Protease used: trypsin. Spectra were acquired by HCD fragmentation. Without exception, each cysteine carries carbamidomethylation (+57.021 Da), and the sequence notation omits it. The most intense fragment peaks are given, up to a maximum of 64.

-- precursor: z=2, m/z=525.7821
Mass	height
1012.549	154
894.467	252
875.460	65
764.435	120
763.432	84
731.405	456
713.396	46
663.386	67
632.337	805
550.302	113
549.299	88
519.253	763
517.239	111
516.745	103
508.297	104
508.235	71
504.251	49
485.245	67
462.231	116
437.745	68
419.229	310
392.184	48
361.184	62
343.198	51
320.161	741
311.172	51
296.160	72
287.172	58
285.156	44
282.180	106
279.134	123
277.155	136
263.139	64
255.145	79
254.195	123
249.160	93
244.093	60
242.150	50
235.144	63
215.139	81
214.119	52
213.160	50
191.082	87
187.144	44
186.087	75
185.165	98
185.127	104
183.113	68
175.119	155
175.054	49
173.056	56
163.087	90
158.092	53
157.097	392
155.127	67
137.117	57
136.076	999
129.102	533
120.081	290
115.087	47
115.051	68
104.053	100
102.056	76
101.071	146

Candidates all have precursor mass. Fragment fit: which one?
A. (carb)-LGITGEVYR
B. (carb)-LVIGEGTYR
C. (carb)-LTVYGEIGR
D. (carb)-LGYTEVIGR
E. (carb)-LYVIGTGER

Answer: E, (carb)-LYVIGTGER.

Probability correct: 99%
Peak identities: 175.12: y1 +R, 361.18: y3 +GE, 462.23: y4 +T, 519.25: y5 +G, 632.34: y6 +I, 731.41: y7 +V, 894.47: y8 +Y, 157.10: b1 +(carb)-L, 320.16: b2 +Y, 419.23: b3 +V, 158.09: y1-NH3, 713.40: y7-H2O, 129.10: a1, 185.17: int. VI-CO, 213.16: int. VI, 235.14: int. YV-CO, 263.14: int. YV, 102.06: immonium E, 136.08: immonium Y